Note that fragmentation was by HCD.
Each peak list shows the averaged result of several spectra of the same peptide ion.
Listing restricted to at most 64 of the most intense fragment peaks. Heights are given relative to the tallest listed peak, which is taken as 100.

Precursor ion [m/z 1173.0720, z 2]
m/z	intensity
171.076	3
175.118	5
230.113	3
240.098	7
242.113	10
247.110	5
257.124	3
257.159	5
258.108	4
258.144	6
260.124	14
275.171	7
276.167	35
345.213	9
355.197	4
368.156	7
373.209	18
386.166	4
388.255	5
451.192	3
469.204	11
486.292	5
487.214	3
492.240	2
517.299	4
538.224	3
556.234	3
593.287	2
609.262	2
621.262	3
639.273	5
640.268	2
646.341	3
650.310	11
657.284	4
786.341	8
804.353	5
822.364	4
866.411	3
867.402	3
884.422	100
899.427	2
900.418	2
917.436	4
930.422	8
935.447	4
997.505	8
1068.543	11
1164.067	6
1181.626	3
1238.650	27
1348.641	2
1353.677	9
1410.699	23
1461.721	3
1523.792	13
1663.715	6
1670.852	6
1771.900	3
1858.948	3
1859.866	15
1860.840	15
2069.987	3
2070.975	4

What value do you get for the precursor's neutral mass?
Take the m/z, subtract 1.00728, multiply what remains by 2, and you get 2344.129 Da.

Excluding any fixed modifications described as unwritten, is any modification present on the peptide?
Yes, deamidation on N10.

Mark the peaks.
175.118,y1 +R
276.167,y2 +T
492.240,y4 +TD
593.287,y5 +T
650.310,y6 +G
884.422,y8 +PH
997.505,y9 +I
1068.543,y10 +A
1181.626,y11 +I
1238.650,y12 +G
1353.677,y13 +N(+0.98)
1410.699,y14 +G
1523.792,y15 +L
1670.852,y16 +F
1771.900,y17 +T
1858.948,y18 +S
258.108,b2 +EQ
386.166,b3 +Q
487.214,b4 +T
822.364,b7 +STF
935.447,b8 +L
1348.641,b13
1461.721,b14 +I
2069.987,b20
866.411,y8-18
867.402,y8-17
240.098,b2-18
368.156,b3-18
469.204,b4-18
556.234,b5-18
657.284,b6-18
804.353,b7-18
917.436,b8-18
230.113,a2
1164.067,prec-18^2+
242.113,internal GTT-18
257.124,internal QQ
260.124,internal GTT
609.262,internal PHGTTD
2070.975,b20 iso1

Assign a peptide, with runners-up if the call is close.
EQQTSTFLGN(+0.98)GIAIPHGTTDTR [0.99]

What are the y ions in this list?
y1, y2, y4, y5, y6, y8, y9, y10, y11, y12, y13, y14, y15, y16, y17 and y18.

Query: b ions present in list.
b2, b3, b4, b7, b8, b13, b14 and b20.

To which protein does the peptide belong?
Multiphosphoryl transfer protein (fruB, P69811), residues 47 to 68.